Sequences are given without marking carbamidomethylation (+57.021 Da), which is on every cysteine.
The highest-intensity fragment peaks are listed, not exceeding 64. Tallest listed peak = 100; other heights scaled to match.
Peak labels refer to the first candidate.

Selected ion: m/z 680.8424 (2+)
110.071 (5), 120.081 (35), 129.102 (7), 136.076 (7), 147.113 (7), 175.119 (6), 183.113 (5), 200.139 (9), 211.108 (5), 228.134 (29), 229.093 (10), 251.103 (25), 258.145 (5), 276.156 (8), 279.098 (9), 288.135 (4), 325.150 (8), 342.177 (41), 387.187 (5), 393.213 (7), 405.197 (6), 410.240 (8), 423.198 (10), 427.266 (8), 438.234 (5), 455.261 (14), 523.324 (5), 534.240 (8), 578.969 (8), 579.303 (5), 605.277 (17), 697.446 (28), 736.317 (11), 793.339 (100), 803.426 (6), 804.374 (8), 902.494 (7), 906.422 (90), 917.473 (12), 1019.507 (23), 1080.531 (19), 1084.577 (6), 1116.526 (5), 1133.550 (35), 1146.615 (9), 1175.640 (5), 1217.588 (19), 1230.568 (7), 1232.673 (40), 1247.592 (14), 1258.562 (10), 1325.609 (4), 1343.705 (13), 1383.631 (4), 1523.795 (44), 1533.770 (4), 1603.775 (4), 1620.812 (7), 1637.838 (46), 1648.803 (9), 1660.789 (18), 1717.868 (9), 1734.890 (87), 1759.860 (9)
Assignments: y1-18 at 129.102, y1 at 147.113, a2 at 200.139, b2-17 at 211.108, b2 at 228.134, NN internal at 229.093, y2-18 at 258.145, y2 at 276.156, b3-17 at 325.150, b3 at 342.177, y3-18 at 387.187, y3 at 405.197, a4 at 427.266, b4-17 at 438.234, b4 at 455.261, y4 at 534.240, y5 at 605.277, y6 at 736.317, y7 at 793.339, y8 at 906.422, y9 at 1019.507, y10-17 at 1116.526, y10 at 1133.550, y11-17 at 1230.568, y11 at 1247.592
Putative peptide: INNLLGMAEEEK
Probability correct: 99%
Share of listed intensity explained: 46%; Cleavages seen: 11 of 11; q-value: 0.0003; Measured neutral mass: 1359.670 Da; Residues the ladder does not order: none
Probably co-isolated: DYVGADSLHYLSEEGVQR, charge 3, m/z 679.99; its peaks: y1 at 175.119, b2 at 279.098, y8 at 917.473, y9 at 1080.531, y10 at 1217.588, y14 at 1603.775, y15 at 1660.789, y16 at 1759.860

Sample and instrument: Protease: trypsin. The instrument used was Orbitrap Exploris 480.